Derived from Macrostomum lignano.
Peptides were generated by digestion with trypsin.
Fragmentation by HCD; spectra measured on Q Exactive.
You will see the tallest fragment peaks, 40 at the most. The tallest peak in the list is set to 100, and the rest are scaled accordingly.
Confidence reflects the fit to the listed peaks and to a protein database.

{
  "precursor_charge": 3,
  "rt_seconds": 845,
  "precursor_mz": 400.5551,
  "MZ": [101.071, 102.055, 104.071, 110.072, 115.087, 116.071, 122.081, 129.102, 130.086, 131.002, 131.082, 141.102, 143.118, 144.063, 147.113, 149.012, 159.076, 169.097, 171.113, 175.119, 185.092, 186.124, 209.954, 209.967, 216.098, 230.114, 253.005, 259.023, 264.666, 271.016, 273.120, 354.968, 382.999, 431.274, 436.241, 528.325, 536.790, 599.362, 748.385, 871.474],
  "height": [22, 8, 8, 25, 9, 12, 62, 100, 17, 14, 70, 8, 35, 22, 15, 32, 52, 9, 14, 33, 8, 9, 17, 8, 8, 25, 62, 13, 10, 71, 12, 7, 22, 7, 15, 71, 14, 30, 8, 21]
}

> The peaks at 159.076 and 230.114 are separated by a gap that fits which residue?
A residue mass of 71.037, that of alanine (A), matches the observed gap of 71.038.

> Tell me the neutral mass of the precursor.
Take the m/z, subtract 1.00728, multiply what remains by 3, and you get 1198.643 Da.

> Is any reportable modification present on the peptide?
The answer is no.

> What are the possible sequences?
SAAVGSQAPAGKR
Posterior probability: 99%

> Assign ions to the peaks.
175.12 y_1 +R | 431.27 y_4 +AGK | 528.33 y_5 +P | 264.67 y_5^2 | 599.36 y_6 +A | 871.47 y_9 +GSQ | 436.24 y_9^2 | 159.08 b_2 +SA | 230.11 b_3 +A | 131.08 a_2 | 273.12 int GSQ | 101.07 immonium Q

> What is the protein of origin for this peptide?
Uncharacterized protein (BOX15_Mlig033986g1, A0A267DPB3), residues 8 to 20.